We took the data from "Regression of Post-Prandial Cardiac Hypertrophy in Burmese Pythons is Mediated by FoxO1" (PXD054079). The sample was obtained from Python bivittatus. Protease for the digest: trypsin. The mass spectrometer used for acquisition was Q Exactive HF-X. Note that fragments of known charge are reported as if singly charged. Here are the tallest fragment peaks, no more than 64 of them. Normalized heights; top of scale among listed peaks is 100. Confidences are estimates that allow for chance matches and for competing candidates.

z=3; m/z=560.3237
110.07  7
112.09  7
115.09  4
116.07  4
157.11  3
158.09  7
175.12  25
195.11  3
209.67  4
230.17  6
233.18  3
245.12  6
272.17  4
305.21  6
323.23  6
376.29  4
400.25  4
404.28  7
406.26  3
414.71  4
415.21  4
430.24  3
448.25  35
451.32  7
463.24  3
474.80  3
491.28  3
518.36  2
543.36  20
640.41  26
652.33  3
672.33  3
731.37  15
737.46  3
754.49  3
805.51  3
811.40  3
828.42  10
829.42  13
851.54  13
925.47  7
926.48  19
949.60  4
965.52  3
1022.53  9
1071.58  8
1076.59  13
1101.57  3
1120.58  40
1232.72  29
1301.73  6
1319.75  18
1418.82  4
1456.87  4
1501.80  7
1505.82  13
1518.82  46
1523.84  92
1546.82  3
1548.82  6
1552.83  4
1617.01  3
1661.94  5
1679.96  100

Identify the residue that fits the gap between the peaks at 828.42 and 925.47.
The difference is 97.05, which corresponds to proline (P), residue mass 97.05.

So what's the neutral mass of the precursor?
1677.949 Da [(m/z − 1.00728) × 3].

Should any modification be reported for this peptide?
Yes, it has a TMTpro tag on the N-terminus.

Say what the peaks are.
112.09 (immonium R-NH3) | 157.11 (y1-H2O) | 158.09 (y1-NH3) | 175.12 (y1) | 245.12 (y2-NH3) | 305.21 (cleaved tag) | 376.29 (a1) | 404.28 (b1) | 414.71 (y8 2+) | 430.24 (y4-H2O) | 448.25 (y4) | 463.24 (y9 2+) | 474.80 (b6 2+) | 543.36 (b2-NH3) | 640.41 (b3-NH3) | 731.37 (y7) | 737.46 (b4-NH3) | 754.49 (b4) | 811.40 (y8-NH3) | 828.42 (y8) | 851.54 (b5) | 925.47 (y9) | 1022.53 (y10) | 1101.57 (y11-H2O)

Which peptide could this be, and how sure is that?
[TMTpro]-VRPPPPPADSVSR
Certainty: 99%
Alternatives: -

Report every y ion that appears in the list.
y1, y4, y7, y8, y9 and y10.